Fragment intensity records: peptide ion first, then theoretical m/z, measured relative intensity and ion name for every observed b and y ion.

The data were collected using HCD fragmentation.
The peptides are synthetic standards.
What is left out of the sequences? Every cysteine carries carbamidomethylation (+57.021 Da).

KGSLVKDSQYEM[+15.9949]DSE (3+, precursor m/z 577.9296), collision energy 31
<pre>
137.0815 <10> [b_3²⁺]
148.0604 <1000> [y_1]
186.1237 <50> [b_2]
235.0925 <440> [y_2]
273.1557 <30> [b_3]
307.2052 <10> [b_6²⁺]
364.7187 <40> [b_7²⁺]
386.2398 <110> [b_4]
408.2347 <40> [b_8²⁺]
472.2640 <130> [b_9²⁺]
485.3082 <380> [b_5]
497.1548 <30> [y_4]
553.7957 <200> [b_10²⁺]
613.4032 <60> [b_6]
618.3170 <370> [b_11²⁺]
691.8347 <200> [b_12²⁺]
749.3481 <490> [b_13²⁺]
792.8641 <120> [b_14²⁺]
815.4622 <70> [b_8]
943.5208 <60> [b_9]
1106.5841 <50> [b_10]
1235.6266 <30> [b_11]
</pre>

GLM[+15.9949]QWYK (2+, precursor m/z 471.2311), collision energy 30
<pre>
147.1128 <330> [y_1]
171.1128 <300> [b_2]
310.1761 <290> [y_2]
318.1482 <90> [b_3]
386.1783 <140> [y_5²⁺]
442.7204 <80> [y_6²⁺]
446.2068 <30> [b_4]
496.2554 <260> [y_3]
624.3140 <240> [y_4]
632.2861 <30> [b_5]
771.3494 <1000> [y_5]
</pre>

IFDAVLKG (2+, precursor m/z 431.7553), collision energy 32
<pre>
204.1343 <1000> [y_2]
261.1598 <230> [b_2]
317.2183 <800> [y_3]
375.2133 <30> [y_7²⁺]
376.1867 <240> [b_3]
416.2867 <160> [y_4]
447.2238 <200> [b_4]
487.3239 <360> [y_5]
546.2922 <150> [b_5]
602.3508 <770> [y_6]
749.4192 <720> [y_7]
</pre>

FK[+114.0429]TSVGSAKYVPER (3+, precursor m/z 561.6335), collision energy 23
<pre>
175.1190 <40> [y_1]
390.2136 <130> [b_2]
396.2242 <40> [y_6²⁺]
401.2143 <100> [y_3]
491.2613 <30> [b_3]
500.2827 <70> [y_4]
503.7694 <80> [y_9²⁺]
510.7773 <20> [b_9²⁺]
553.3036 <50> [y_10²⁺]
592.3090 <60> [b_10²⁺]
596.8196 <120> [y_11²⁺]
641.8431 <90> [b_11²⁺]
647.3435 <1000> [y_12²⁺]
663.3461 <230> [y_5]
677.3617 <40> [b_5]
754.8908 <50> [b_13²⁺]
768.4125 <100> [y_13²⁺]
791.4410 <40> [y_6]
821.4152 <40> [b_7]
892.4523 <110> [b_8]
1020.5472 <30> [b_9]
</pre>

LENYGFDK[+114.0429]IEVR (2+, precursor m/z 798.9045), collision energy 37
<pre>
175.1190 <380> [y_1]
243.1339 <490> [b_2]
274.1874 <440> [y_2]
357.1768 <210> [b_3]
403.2299 <200> [y_3]
516.3140 <270> [y_4]
758.4519 <550> [y_5]
873.4789 <450> [y_6]
1020.5472 <310> [y_7]
1077.5687 <1000> [y_8]
1240.6321 <250> [y_9]
1354.6750 <160> [y_10]
</pre>

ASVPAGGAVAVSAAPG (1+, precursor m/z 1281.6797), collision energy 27
<pre>
540.2776 <86> [b_7]
611.3148 <300> [b_8]
710.3832 <700> [b_9]
781.4203 <943> [b_10]
880.4887 <614> [b_11]
967.5208 <186> [b_12]
1024.5422 <257> [y_13]
1038.5579 <300> [b_13]
1109.5950 <1000> [b_14]
1206.6477 <71> [b_15]
</pre>